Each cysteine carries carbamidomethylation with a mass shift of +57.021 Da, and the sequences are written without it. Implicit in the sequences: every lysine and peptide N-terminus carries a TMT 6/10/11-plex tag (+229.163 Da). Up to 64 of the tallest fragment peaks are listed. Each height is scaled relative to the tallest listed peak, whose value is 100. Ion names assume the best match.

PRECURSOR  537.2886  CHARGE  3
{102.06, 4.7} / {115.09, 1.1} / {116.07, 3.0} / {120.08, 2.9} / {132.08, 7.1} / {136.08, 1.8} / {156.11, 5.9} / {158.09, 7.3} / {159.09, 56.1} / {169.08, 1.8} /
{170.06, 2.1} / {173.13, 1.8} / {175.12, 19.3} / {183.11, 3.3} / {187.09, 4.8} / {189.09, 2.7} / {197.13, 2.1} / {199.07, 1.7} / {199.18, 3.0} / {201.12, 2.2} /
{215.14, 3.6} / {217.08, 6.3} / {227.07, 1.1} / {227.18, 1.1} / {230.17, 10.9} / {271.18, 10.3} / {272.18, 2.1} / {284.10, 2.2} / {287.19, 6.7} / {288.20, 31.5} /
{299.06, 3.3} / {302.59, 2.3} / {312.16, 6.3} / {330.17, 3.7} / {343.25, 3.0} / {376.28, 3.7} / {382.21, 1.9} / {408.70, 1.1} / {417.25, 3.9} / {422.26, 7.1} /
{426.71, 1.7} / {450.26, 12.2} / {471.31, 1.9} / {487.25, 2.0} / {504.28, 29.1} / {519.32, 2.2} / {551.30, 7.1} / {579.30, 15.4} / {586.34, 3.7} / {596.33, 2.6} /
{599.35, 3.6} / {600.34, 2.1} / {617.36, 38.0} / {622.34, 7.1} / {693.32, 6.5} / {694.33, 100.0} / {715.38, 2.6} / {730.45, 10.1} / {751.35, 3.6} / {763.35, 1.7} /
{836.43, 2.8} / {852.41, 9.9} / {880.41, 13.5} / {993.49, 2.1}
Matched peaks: imm E (102.06) | imm Y (136.08) | y1-NH3+ (158.09) | imm W (159.09) | LS-CO internal (173.13) | y1+ (175.12) | LS-H2O internal (183.11) | SE-CO internal (189.09) | SE-H2O internal (199.07) | LL-CO internal (199.18) | LS internal (201.12) | SE internal (217.08) | LL internal (227.18) | intact tag (230.17) | y2-NH3+ (271.18) | b1+ (287.19) | y2+ (288.20) | LSE-H2O internal (312.16) | LSE internal (330.17) | y3+ (417.25) | a2+ (422.26) | b2+ (450.26) | y4-NH3+ (487.25) | y4+ (504.28) | a3+ (551.30) | b3+ (579.30) | y5-H2O+ (599.35) | y5-NH3+ (600.34) | y5+ (617.36) | b4+ (694.33) | y6+ (730.45) | a5+ (852.41) | b5+ (880.41) | b6+ (993.49)
Proposed peptides:
* GYEDWLLSEIR - very strong, 99%
Elemental formula: C71[13C]4H113N16[15N]O22
Calculated monoisotopic mass: 1608.8351 Da
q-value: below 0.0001
Protein: Alpha-actinin-3 (Actn3, O88990)
Location: 390-400
Protein's organism: Mus musculus
Order not shown by the fragments: none

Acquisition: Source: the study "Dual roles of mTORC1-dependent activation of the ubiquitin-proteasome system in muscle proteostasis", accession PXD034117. Material from Mus musculus was analysed. The sample: material: skeletal muscle. Protease used: trypsin. The instrument used was Q Exactive HF.